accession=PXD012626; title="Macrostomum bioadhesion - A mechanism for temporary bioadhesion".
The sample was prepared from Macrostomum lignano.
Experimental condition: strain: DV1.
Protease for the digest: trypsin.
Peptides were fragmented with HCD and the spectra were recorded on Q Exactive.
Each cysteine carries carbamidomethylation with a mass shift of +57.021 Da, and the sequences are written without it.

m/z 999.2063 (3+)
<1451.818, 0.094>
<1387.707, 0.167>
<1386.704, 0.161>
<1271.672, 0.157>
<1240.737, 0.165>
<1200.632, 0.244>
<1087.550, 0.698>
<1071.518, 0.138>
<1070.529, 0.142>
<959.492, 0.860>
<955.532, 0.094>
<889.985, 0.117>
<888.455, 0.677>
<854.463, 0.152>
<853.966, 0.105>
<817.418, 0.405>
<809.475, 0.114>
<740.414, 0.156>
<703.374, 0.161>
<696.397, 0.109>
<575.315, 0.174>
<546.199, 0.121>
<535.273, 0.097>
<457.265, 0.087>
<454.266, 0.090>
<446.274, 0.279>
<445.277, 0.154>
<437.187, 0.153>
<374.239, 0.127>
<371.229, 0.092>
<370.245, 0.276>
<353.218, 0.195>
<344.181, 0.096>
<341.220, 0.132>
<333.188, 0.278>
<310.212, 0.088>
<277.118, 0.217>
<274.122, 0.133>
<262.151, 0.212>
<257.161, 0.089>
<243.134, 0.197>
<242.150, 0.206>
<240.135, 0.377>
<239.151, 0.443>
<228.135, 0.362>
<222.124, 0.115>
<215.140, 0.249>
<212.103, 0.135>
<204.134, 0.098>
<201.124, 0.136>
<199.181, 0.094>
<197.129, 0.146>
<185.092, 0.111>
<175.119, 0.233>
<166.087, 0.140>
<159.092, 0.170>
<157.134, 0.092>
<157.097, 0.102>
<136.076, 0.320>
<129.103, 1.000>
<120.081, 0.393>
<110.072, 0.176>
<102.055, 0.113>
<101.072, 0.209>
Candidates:
1. QKLTLEIKELQGDIDALQAANQELASR (prob. 0.99)
PTMs: none; Calculated monoisotopic mass: 2994.5986 Da; Mass error: -0.5 ppm; Explained intensity: 66%
Explained peaks: a1 101.072, imm. E 102.055, b2-H2O++ 120.081, y1 175.119, int LT-H2O 197.129, int LT 215.140, b2-H2O 239.151, b2-NH3 240.135, int LQ 242.150, int LE 243.134, b2 257.161, y2 262.151, y3 333.188, int TLE 344.181, b3-NH3 353.218, b3 370.245, int EIK 371.229, y4 446.274, b4-NH3 454.266, int LTLE 457.265, y10-H2O++ 535.273, y5 575.315, b6-NH3 696.397, y6 703.374, b13-NH3++ 740.414, b7-NH3 809.475, y7 817.418, b15-H2O++ 853.966, b15-NH3++ 854.463, y8 888.455, b16-NH3++ 889.985, y9 959.492, y10-NH3 1070.529, y10 1087.550, y11 1200.632, y12 1271.672, y13 1386.704, y13 M+1 1387.707